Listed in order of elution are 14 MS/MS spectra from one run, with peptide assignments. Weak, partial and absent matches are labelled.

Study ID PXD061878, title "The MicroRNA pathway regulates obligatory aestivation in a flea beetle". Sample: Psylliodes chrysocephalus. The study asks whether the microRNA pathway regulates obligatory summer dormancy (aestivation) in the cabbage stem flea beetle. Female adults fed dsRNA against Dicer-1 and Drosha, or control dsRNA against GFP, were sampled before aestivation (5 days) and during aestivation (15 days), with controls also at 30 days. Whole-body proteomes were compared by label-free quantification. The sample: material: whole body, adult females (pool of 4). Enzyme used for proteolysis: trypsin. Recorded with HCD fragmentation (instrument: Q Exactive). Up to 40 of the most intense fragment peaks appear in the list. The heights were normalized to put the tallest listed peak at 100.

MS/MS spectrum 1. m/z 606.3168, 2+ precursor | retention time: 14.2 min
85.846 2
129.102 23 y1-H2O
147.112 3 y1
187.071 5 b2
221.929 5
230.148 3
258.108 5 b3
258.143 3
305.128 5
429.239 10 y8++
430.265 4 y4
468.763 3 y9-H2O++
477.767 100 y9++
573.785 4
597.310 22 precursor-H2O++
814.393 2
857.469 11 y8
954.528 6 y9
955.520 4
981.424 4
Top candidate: EGAPPSDKPSVK 0.85
Precursor mass error: -0.3 ppm; Backbone bonds with an ion: 5 of 11; Protein: Large ribosomal subunit protein eL33 (PSYICH_LOCUS9454, A0A9P0GG42)

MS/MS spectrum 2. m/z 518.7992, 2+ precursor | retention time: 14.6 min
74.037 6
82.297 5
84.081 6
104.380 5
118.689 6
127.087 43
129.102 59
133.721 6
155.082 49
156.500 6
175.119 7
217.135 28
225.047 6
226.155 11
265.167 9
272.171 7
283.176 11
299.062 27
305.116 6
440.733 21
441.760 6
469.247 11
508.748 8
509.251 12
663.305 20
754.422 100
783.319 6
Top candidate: none found

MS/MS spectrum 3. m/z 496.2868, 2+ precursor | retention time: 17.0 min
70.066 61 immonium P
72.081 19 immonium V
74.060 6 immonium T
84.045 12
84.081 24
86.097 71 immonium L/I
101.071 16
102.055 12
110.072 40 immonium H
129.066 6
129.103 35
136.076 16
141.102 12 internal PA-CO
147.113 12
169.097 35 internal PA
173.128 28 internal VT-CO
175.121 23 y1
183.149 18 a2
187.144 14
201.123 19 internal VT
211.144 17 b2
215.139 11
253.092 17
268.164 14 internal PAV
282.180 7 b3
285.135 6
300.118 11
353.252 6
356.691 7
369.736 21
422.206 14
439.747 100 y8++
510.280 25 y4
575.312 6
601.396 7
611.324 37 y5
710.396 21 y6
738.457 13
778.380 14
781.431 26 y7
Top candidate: LPAVTPHTR 0.90
Precursor mass error: -2.0 ppm; Backbone bonds with an ion: 6 of 8; Protein: AAA+ ATPase domain-containing protein (PSYICH_LOCUS3069, A0A9P0GA44)

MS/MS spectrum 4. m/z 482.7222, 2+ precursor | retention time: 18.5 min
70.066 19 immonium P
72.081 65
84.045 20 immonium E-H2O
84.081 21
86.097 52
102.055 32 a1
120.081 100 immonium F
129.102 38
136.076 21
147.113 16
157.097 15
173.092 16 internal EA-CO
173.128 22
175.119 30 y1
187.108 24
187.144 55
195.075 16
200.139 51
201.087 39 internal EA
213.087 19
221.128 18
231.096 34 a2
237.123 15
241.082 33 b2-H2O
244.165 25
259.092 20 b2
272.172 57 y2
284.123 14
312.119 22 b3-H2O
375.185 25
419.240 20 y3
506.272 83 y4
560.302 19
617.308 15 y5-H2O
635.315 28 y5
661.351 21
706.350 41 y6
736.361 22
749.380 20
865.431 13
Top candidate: EEAESFPR 0.98
Precursor mass error: +0.1 ppm; Backbone bonds with an ion: 6 of 7; Protein: NADP-dependent oxidoreductase domain-containing protein (PSYICH_LOCUS5853, A0A9P0GD85)

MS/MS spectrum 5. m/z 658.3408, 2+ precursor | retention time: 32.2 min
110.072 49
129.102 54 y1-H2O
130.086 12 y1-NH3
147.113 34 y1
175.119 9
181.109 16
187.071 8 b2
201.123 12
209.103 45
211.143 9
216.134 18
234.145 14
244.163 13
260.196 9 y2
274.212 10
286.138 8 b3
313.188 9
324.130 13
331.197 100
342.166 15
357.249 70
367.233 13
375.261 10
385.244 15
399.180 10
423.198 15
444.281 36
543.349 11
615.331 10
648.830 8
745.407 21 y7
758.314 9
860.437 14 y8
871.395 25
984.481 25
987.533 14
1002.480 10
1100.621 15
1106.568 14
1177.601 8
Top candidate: EGVAVDPTESALK 0.90
Precursor mass error: +0.3 ppm; Backbone bonds with an ion: 6 of 12
Looks chimeric with: HADVYDGLLPSK (2+), giving b2 209.103, y2 234.145, b3 324.130, y3 331.197, b4 423.198, y4 444.281, b7 758.314, b8 871.395, b9 984.481, y10 1106.568, y11 1177.601

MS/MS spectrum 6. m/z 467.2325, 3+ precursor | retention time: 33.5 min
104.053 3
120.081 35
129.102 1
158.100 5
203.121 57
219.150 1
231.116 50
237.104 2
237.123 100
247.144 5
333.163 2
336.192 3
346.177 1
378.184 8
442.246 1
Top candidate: none found

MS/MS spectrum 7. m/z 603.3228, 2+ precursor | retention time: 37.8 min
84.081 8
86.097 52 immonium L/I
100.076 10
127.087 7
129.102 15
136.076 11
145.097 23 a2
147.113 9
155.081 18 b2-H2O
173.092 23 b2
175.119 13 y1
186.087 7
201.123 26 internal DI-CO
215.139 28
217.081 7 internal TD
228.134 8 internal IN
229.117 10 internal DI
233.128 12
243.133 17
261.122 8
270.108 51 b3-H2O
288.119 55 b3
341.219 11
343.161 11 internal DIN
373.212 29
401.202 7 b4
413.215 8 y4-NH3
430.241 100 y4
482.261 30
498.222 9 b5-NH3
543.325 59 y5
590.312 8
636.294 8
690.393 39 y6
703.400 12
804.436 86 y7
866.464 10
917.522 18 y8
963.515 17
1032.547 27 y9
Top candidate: ATDINFIGPTR via the M+1 peak 0.90
Backbone bonds with an ion: 7 of 10

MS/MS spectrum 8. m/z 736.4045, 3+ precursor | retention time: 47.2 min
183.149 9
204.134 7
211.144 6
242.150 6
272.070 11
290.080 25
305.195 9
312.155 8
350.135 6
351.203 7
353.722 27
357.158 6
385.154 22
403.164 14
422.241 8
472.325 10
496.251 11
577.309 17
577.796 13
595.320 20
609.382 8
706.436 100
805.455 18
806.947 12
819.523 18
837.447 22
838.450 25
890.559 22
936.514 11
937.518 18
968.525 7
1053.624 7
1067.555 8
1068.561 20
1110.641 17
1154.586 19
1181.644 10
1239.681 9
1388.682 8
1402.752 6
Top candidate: no confident match

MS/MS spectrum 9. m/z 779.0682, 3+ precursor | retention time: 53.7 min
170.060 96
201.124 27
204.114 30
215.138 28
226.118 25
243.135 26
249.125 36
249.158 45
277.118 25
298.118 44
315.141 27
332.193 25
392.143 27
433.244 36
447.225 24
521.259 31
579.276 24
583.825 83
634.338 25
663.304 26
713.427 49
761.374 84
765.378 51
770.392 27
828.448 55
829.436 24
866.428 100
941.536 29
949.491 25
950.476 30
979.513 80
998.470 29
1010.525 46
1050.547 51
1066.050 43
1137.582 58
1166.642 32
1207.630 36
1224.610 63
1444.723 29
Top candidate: unidentified

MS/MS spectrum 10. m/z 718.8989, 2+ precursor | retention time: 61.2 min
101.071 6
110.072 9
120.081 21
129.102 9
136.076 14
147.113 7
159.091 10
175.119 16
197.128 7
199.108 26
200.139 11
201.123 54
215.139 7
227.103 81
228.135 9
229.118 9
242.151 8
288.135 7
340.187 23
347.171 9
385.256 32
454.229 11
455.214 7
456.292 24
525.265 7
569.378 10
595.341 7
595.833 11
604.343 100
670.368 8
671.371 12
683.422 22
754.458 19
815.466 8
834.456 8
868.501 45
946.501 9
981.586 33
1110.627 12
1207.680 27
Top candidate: unknown

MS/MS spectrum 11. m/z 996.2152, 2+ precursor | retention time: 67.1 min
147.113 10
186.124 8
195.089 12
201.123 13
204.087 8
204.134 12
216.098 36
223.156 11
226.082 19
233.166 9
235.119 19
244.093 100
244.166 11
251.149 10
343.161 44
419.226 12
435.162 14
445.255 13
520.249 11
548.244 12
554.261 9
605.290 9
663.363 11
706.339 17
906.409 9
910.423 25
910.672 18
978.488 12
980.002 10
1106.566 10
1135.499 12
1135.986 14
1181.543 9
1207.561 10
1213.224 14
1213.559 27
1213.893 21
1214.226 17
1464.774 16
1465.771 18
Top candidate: unidentified

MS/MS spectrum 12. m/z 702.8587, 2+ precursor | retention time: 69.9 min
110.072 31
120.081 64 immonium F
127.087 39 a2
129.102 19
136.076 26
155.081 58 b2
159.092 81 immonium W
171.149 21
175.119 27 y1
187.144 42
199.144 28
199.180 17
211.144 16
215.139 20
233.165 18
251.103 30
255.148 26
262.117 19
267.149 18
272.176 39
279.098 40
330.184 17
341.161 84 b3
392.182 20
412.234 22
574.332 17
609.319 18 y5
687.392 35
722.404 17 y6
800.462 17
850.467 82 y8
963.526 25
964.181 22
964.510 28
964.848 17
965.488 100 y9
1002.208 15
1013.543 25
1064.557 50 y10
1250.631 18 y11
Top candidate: GPWVDGAIMGFVR 0.99
Precursor mass error: +0.6 ppm; Backbone bonds with an ion: 7 of 12; Protein: Signal transducer and activator of transcription (PSYICH_LOCUS9537, A0A9P0CTA4)

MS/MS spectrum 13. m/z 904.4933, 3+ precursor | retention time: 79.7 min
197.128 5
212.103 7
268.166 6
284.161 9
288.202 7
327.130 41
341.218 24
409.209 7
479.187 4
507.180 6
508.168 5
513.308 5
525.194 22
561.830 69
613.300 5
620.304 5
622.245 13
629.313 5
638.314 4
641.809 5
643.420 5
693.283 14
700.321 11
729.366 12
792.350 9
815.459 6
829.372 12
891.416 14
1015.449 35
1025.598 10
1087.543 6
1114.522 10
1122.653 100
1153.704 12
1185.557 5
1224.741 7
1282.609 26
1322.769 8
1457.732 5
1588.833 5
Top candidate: unidentified

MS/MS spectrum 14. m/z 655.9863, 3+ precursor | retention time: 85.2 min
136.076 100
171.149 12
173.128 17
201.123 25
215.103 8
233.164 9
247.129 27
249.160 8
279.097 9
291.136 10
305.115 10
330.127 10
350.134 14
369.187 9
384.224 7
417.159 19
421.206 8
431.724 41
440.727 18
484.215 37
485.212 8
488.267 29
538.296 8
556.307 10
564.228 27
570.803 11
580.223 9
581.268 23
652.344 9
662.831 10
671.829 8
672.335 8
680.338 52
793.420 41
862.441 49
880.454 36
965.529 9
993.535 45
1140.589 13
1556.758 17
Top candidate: none found